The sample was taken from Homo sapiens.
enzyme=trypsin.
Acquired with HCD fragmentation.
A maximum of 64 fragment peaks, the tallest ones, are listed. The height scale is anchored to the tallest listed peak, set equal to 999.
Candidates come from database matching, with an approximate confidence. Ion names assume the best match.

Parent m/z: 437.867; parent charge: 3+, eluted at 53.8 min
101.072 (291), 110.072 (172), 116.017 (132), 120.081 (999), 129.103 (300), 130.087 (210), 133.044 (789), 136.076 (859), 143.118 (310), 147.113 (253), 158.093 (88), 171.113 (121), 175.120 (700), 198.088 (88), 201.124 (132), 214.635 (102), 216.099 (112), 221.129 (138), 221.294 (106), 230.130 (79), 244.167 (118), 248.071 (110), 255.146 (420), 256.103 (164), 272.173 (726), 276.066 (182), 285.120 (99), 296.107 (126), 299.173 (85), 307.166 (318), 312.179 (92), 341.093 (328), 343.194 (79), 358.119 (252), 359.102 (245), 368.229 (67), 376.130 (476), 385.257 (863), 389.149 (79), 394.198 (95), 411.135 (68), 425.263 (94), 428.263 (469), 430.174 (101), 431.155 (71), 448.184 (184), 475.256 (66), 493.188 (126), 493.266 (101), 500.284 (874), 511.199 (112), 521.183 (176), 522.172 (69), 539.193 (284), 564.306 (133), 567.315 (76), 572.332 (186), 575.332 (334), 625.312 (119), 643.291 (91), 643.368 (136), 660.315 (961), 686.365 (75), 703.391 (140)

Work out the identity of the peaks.
175.120 is y1, 272.173 is y2, 385.257 is y3, 500.284 is y4, 660.315 is y5, 216.099 is b2, 376.130 is b3, 539.193 is b4, 158.093 is y1-NH3, 255.146 is y2-NH3, 368.229 is y3-NH3, 643.291 is y5-NH3, 198.088 is b2-H2O, 358.119 is b3-H2O, 359.102 is b3-NH3, 521.183 is b4-H2O, 522.172 is b4-NH3, 101.072 is a1, 511.199 is a4, 248.071 is int SC(cam), 276.066 is int C(cam)D, 389.149 is int LC(cam)D, 411.135 is int SC(cam)Y, 133.044 is imm(C(cam)), 136.076 is imm(Y)

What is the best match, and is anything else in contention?
QSC(cam)YLC(cam)DLPR, 0.99

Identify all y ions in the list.
y1, y2, y3, y4 and y5.